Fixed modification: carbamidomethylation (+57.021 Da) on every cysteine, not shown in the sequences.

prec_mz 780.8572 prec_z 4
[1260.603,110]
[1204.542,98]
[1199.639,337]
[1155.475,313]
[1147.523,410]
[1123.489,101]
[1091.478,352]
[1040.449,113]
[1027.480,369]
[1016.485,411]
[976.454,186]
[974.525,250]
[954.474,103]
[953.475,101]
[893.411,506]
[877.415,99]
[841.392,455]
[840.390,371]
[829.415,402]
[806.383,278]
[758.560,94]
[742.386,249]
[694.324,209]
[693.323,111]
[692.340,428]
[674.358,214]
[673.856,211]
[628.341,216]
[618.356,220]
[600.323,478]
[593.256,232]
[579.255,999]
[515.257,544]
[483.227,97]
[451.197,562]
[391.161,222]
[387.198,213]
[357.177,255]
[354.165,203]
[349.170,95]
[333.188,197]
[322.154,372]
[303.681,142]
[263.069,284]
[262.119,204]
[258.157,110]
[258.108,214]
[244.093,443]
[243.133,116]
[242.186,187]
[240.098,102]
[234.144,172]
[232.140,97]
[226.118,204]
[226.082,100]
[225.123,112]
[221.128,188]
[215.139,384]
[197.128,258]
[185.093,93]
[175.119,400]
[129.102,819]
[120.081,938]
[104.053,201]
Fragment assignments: {"104.053": "Imm-M", "120.081": "Imm-F", "175.119": "y(1)", "242.186": "b(2)", "258.157": "y(2)-CH4SO", "322.154": "y(2)", "357.177": "internal NEI", "387.198": "y(3)-CH4SO", "391.161": "internal FNE", "451.197": "y(3)", "515.257": "y(4)-CH4SO", "579.255": "y(4)", "628.341": "y(5)-CH4SO", "692.340": "y(5)", "742.386": "y(6)-CH4SO", "806.383": "y(6)", "829.415": "y(7)-CH4SO", "893.411": "y(7)", "976.454": "y(8)-CH4SO", "1016.485": "b(9)", "1040.449": "y(8)", "1091.478": "y(9)-CH4SO", "1147.523": "b(10)", "1155.475": "y(9)", "1260.603": "b(11)"}
Candidate peptides:
  LKEAQNTCAMLTTFNEIDM(ox)SNIQEM(ox)R [0.98]
Modifications: oxidation on M19 and oxidation on M25 | Chemical formula: C127H210N36O47S4 | Precursor error: -1.1 ppm | Matched intensity: 51% | Bond coverage: 13 of 25 | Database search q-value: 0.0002 | Protein: Dihydrolipoyllysine-residue succinyltransferase component of 2-oxoglutarate dehydrogenase complex, mitochondrial (DLST, P36957) | Location: 238-263 | Neutral mass: 3119.400 Da

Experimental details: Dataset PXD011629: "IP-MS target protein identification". Experimental condition: material: SDS-PAGE gel band of immunoprecipitate; treatment: immunoprecipitation with monoclonal antibody; extract: antibody pull-down, in-gel digest. Protease used: trypsin. These are HCD spectra.